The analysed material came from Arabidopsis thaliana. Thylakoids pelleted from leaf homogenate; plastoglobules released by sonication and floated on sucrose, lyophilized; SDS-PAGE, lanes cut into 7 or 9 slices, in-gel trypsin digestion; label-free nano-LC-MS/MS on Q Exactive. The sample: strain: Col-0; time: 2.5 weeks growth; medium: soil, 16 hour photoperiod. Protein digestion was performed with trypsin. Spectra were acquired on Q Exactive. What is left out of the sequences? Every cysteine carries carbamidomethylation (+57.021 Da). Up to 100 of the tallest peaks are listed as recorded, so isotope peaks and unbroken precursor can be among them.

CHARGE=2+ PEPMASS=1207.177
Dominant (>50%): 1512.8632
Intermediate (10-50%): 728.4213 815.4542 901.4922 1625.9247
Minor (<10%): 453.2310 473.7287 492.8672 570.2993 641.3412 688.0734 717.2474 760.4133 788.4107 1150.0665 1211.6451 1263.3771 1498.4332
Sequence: FHSVVAFLPTVSTVLSPEIIEK
ID confidence: strong, 90%
Intensity explained: 83% | Cleavages seen: 6 of 21 | Residues the ladder does not order: F1-V5, P9-L15, P17-K22
Marked peaks:
453.2310: b(4)-H2O
570.2993: b(5)
641.3412: b(6)
728.4213: y(6)
760.4133: a(7)
788.4107: b(7)
815.4542: y(7)
901.4922: b(8)
1512.8632: y(14)
1625.9247: y(15)